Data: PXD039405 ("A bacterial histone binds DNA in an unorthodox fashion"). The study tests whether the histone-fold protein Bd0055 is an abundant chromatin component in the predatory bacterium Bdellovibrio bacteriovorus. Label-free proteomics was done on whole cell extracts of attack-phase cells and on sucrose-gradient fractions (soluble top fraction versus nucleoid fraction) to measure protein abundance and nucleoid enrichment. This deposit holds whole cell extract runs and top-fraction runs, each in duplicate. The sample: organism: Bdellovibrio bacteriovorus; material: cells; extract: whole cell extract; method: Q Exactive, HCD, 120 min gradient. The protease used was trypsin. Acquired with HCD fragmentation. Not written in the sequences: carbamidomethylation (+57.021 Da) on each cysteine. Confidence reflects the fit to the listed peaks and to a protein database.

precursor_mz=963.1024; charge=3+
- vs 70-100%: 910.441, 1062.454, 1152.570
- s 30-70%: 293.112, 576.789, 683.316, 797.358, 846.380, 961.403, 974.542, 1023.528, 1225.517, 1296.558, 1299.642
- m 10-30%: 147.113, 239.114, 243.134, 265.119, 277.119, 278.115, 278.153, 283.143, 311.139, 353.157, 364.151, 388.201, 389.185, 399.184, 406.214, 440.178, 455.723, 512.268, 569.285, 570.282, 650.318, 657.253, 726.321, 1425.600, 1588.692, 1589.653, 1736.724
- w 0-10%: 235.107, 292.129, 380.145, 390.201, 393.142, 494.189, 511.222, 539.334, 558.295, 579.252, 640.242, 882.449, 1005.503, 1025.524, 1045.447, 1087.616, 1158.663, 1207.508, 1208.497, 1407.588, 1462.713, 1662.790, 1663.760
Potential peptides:
  THNPEFALLEFYEAYTDYNYQMK [0.99]
Elemental formula: C134H183N29O41S
Theoretical neutral mass: 2886.2847 Da
Error: +0.2 ppm
Backbone bonds with an ion: 19 of 22
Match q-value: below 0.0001
Protein match: Lysine--tRNA ligase (lysS, A0A150WCT3)
Residues: 260-282
Neutral mass: 2886.285 Da
Labelled peaks:
ion	m/z
y1	147.113
internal AY	235.107
b2	239.114
internal LE	243.134
internal YT	265.119
internal EF	277.119
internal YN	278.115
y2	278.153
internal FY-CO	283.143
internal YQ	292.129
internal YE	293.112
internal FY	311.139
b3	353.157
internal YEA	364.151
internal YTD	380.145
y3-H2O	388.201
y3-NH3	389.185
internal LEF	390.201
internal DYN	393.142
b7++	399.184
y3	406.214
internal EFY	440.178
b8++	455.723
internal TDYN	494.189
internal FYEA	511.222
b9++	512.268
internal PEFAL	558.295
b10++	576.789
b5	579.252
b11++	650.318
y5	683.316
b6	726.321
b7	797.358
y6	846.380
a8	882.449
b8	910.441
y7	961.403
b9-H2O	1005.503
b9	1023.528
y8	1062.454
b10	1152.570
y9-H2O	1207.508
y9-NH3	1208.497
y9	1225.517
y10	1296.558
b11	1299.642
y11-H2O	1407.588
y11	1425.600
b12	1462.713
b14	1662.790